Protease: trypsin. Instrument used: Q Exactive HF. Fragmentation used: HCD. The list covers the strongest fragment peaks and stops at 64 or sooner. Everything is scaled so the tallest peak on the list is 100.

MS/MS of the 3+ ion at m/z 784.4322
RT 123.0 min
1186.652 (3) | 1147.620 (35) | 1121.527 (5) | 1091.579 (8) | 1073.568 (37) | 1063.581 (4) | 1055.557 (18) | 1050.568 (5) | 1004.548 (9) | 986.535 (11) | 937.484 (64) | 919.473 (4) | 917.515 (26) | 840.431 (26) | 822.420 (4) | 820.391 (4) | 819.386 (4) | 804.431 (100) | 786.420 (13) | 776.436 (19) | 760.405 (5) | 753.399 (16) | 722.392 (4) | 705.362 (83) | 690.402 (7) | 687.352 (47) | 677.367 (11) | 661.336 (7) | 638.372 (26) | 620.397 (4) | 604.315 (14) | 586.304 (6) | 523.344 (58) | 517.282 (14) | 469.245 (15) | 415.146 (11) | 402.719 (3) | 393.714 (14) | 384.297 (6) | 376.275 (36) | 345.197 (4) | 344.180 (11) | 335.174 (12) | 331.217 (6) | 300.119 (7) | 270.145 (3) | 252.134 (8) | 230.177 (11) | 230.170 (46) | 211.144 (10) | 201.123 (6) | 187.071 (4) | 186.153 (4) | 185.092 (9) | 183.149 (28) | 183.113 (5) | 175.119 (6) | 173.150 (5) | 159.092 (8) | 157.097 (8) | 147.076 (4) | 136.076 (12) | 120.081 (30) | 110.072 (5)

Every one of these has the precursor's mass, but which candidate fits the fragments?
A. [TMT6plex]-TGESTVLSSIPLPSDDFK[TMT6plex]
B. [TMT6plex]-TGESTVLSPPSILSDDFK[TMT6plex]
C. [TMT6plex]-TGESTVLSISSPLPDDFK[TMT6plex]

Option A, [TMT6plex]-TGESTVLSSIPLPSDDFK[TMT6plex].

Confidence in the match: 99%
Fragment assignments: 376.275 y1; 523.344 y2; 638.372 y3; 753.399 y4; 840.431 y5; 937.484 y6; 469.245 y6²⁺; 1050.568 y7; 1147.620 y8; 331.217 b1; 517.282 b3; 604.315 b4; 705.362 b5; 804.431 b6; 917.515 b7; 1004.548 b8; 1091.579 b9; 822.420 y5-H2O; 919.473 y6-H2O; 586.304 b4-H2O; 687.352 b5-H2O; 786.420 b6-H2O; 986.535 b8-H2O; 1073.568 b9-H2O; 1186.652 b10-H2O; 677.367 a5; 776.436 a6; 1063.581 a9; 157.097 int. PS-CO; 183.113 int. TV-H2O; 183.149 int. IP-CO; 185.092 int. PS; 187.071 int. GE; 201.123 int. TV; 211.144 int. IP; 300.119 int. PSD; 415.146 int. PSDD; 120.081 Imm-F; 230.170 intact tag